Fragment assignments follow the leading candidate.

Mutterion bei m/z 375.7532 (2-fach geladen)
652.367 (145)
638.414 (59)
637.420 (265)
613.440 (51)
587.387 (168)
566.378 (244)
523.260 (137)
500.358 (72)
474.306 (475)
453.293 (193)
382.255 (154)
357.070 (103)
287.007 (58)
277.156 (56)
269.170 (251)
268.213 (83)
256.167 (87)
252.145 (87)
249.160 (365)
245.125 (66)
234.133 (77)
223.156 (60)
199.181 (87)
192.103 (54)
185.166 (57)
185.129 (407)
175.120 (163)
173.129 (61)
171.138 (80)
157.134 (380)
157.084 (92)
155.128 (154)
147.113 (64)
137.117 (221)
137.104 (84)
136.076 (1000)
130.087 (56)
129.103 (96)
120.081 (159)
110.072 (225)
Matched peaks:
mz,ion
155.128,y1 +K[Label:13C(6)15N(2)]
269.170,y2 +N
382.255,y3 +L
453.293,y4 +A
566.378,y5 +L
637.420,y6 +A
185.129,b2 +LA
137.117,y1-H2O
252.145,y2-NH3
157.134,a2
256.167,internal ALA
Likeliest peptide: LALALNK[Label:13C(6)15N(2)] (prob. 65%); IALALNK[Label:13C(6)15N(2)] (prob. 35%)
Observed mass: 749.492 Da

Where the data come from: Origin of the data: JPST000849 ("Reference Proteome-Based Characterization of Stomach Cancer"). Taxonomy: Homo sapiens. The sample: strain: SNU-16; material: cells; health: stomach cancer; fraction: fraction 6. Protein cleavage by trypsin. These are HCD spectra acquired on Q Exactive.